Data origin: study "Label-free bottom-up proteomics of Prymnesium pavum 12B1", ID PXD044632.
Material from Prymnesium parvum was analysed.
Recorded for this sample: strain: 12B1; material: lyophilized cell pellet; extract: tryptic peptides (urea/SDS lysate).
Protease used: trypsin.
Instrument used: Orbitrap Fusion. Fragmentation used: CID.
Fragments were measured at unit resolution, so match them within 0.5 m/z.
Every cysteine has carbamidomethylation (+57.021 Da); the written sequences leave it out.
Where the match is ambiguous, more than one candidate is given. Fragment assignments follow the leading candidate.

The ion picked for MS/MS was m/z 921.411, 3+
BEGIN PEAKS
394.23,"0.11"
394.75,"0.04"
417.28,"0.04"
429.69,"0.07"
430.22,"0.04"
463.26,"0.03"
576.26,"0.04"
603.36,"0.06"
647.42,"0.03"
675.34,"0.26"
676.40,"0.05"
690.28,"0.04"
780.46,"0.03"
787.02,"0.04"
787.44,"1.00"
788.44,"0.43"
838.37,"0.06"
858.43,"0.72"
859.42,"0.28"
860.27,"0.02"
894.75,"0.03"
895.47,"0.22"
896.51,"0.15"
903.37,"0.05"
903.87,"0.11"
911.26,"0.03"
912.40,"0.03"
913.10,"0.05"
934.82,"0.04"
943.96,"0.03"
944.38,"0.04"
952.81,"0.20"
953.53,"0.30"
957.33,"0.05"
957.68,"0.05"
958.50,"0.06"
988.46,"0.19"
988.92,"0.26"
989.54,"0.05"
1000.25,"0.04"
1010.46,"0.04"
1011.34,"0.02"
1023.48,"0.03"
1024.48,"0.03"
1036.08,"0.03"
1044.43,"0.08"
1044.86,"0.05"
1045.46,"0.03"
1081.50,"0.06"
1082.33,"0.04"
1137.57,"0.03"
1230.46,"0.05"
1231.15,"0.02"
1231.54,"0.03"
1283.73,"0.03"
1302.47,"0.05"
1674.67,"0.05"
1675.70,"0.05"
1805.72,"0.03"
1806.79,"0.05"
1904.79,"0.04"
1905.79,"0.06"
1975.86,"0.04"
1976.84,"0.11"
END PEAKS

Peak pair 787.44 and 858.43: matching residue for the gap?
Here the gap is 70.99, a match for alanine (A) with its residue mass of 71.04.

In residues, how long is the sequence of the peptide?
It contains 27 residues.

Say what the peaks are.
- 417.28: y4
- 603.36: y6 +GE
- 787.44: y8 +PS
- 394.23: y8^2
- 858.43: y9 +A
- 429.69: y9^2
- 1044.43: y21^2
- 463.26: b4
- 576.26: b5 +L
- 675.34: b6 +V
- 895.47: b8 +GY
- 1023.48: b10 +GA
- 1137.57: b11 +N
- 780.46: b15^2
- 1674.67: b16 +D
- 1805.72: b17 +M
- 903.87: b17^2
- 1904.79: b18 +V
- 952.81: b18^2
- 1975.86: b19 +A
- 988.92: b19^2
- 1230.46: b25^2
- 943.96: b18-18^2
- 647.42: a6
- 676.40: b6+i
- 788.44: y8+i
- 859.42: y9+i
- 896.51: b8+i
- 1024.48: b10+i
- 1675.70: b16+i
- 1905.79: b18+i

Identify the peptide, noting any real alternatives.
IYGELVGYGANSDGYDMVAPSGEGGQR
Certainty: 99%

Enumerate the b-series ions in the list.
b4, b5, b6, b8, b10, b11, b15, b16, b17, b18, b19 and b25.

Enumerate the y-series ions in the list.
y4, y6, y8, y9 and y21.

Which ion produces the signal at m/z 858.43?
The annotation at m/z 858.43 is y9, which stands for the last 9 residues (APSGEGGQR), charge 1+.

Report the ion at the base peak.
The ion y8 gives the peak at m/z 787.44; it corresponds to the last 8 residues (PSGEGGQR), charge 1+.